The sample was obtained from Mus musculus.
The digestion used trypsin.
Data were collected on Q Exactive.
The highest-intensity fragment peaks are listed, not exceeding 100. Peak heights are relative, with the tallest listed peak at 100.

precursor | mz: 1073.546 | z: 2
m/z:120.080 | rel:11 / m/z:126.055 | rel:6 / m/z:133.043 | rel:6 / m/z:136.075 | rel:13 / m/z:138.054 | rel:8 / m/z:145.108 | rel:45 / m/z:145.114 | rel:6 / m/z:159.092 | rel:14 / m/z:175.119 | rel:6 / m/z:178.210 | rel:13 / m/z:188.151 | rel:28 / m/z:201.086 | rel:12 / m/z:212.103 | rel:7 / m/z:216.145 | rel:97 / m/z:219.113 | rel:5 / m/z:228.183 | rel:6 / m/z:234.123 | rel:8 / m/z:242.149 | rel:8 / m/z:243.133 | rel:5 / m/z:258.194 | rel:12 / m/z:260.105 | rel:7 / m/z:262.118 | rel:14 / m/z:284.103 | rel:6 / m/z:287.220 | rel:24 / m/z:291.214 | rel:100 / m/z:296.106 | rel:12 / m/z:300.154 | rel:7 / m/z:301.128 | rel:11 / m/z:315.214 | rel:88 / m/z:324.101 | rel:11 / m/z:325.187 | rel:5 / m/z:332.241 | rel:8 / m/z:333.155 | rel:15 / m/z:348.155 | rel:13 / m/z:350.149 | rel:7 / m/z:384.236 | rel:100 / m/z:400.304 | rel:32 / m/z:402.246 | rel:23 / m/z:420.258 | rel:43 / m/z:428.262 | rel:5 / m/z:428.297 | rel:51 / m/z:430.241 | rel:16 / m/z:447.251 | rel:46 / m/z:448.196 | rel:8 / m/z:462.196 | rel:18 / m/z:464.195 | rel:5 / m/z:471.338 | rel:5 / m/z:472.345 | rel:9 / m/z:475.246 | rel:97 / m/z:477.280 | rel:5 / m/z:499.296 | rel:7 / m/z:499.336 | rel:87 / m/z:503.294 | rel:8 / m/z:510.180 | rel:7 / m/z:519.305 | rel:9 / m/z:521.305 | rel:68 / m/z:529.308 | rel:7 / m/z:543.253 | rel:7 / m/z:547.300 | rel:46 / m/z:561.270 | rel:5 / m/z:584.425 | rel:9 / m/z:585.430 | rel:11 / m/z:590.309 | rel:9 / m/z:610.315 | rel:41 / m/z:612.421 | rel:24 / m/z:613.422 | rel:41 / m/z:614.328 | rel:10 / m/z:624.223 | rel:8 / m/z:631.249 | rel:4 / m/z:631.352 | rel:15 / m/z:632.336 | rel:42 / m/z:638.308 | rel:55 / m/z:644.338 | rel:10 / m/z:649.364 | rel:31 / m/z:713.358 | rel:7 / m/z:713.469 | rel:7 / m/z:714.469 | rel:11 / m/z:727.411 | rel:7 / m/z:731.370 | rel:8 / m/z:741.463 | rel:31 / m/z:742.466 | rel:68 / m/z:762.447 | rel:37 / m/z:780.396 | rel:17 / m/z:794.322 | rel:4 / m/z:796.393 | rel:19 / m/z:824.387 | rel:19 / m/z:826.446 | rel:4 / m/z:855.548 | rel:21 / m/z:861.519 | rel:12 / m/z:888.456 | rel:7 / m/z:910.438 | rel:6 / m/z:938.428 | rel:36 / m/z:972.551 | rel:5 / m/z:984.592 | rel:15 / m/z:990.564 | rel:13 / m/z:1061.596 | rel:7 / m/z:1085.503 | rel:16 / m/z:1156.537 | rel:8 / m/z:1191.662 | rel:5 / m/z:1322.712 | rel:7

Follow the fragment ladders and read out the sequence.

A precursor at m/z 1073.546 with charge 2+ means a neutral mass of 2145.077 Da.

y-ion ladder, read starting at the C-terminus, from H2O plus a proton (19.018):
y1 291.214: +272.196 = K(+144.10)
y2 420.258: +129.044 = E
y3 521.305: +101.047 = T
y4 649.364: +128.059 = Q
y5 762.447: +113.083 = L/I
y6 861.519: +99.072 = V
y7 990.564: +129.045 = E
y8 1061.596: +71.032 = A
y10 1322.712: +261.116 = a gap that fits F + N (order open)
Gap between the last y ion and the whole peptide (MH+): 823.37 = residues not identified by this step

Starting from a proton (1.007), the b series reads from the N-terminus:
b1 216.145: +215.138 = A with the terminal +144.10
b2 315.214: +99.069 = V
b3 475.246: +160.032 = C(+57.02)
b4 638.308: +163.062 = Y
b5 824.387: +186.079 = W
b6 938.428: +114.041 = N
b7 1085.503: +147.075 = F
b8 1156.537: +71.034 = A

The spectrum is assigned to (itraq4)-AVC(cam)YWNFAEVIQTEK(itraq4), calculated mass 2145.081 Da. The ladders do not distinguish L from I.

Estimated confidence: 0.99
Matched peaks:
120.08 immonium F
133.04 immonium C(cam)
136.08 immonium Y
145.11 cleaved tag
159.09 immonium W
188.15 a1
201.09 internal-AE
216.15 b1
219.11 internal-FA
234.12 internal-NF-CO
242.15 internal-IQ
260.11 internal-VC(cam)
262.12 internal-NF
287.22 a2
291.21 y1
296.11 internal-C(cam)Y-CO
300.15 internal-AEV
301.13 internal-WN
315.21 b2
324.10 internal-C(cam)Y
333.16 internal-NFA
348.16 internal-FAE
350.15 internal-YW
402.25 y2-H2O
420.26 y2
447.25 a3
448.20 internal-WNF
462.20 internal-NFAE
464.20 internal-YWN
475.25 b3
503.29 y3-H2O
510.18 internal-C(cam)YW
521.31 y3
610.32 a4
624.22 internal-C(cam)YWN
631.35 y4-H2O
632.34 y4-NH3
638.31 b4
649.36 y4
762.45 y5
796.39 a5
824.39 b5
861.52 y6
910.44 a6
938.43 b6
972.55 y7-H2O
990.56 y7
1061.60 y8
1085.50 b7
1156.54 b8
1322.71 y10